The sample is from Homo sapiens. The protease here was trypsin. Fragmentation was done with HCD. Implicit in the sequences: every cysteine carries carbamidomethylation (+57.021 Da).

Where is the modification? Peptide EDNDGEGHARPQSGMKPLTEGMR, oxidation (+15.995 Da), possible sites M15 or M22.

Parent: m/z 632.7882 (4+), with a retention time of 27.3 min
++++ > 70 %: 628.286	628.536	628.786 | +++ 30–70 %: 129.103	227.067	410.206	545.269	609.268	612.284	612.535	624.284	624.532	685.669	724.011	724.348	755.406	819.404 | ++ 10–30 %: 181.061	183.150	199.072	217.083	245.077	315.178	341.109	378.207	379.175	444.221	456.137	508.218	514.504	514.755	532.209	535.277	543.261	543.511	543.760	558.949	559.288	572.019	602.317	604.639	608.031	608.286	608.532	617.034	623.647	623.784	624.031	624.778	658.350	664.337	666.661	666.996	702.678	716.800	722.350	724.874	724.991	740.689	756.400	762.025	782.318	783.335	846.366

It is on M22, making the peptide EDNDGEGHARPQSGMKPLTEGM(ox)R. The fragment evidence, y_7^2 at 410.206, y_5 at 609.268 and y_7 at 819.404, agrees with M22 but not with M15.

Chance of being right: 0.99
Ions assigned: [(379.175, "y_3"), (508.218, "y_4"), (609.268, "y_5"), (722.350, "y_6"), (819.404, "y_7"), (410.206, "y_7^2"), (535.277, "y_14^3"), (558.949, "y_15^3"), (604.639, "y_16^3"), (623.647, "y_17^3"), (666.661, "y_18^3"), (685.669, "y_19^3"), (724.011, "y_20^3"), (543.261, "y_20^4"), (762.025, "y_21^3"), (245.077, "b_2"), (315.178, "y_3-64"), (444.221, "y_4-64"), (545.269, "y_5-64"), (658.350, "y_6-64"), (755.406, "y_7-64"), (378.207, "y_7-64^2"), (227.067, "b_2-18"), (341.109, "b_3-18"), (456.137, "b_4-18"), (532.209, "b_10-18^2"), (716.800, "b_14-18^2"), (782.318, "b_15-18^2"), (846.366, "b_16-18^2"), (217.083, "a_2"), (628.286, "p-18^4"), (628.536, "p-17^4"), (543.511, "y_20^4 iso1"), (543.760, "y_20^4 iso2"), (559.288, "y_15^3 iso1"), (628.786, "p-17^4 iso1"), (666.996, "y_18^3 iso1"), (724.348, "y_20^3 iso1")]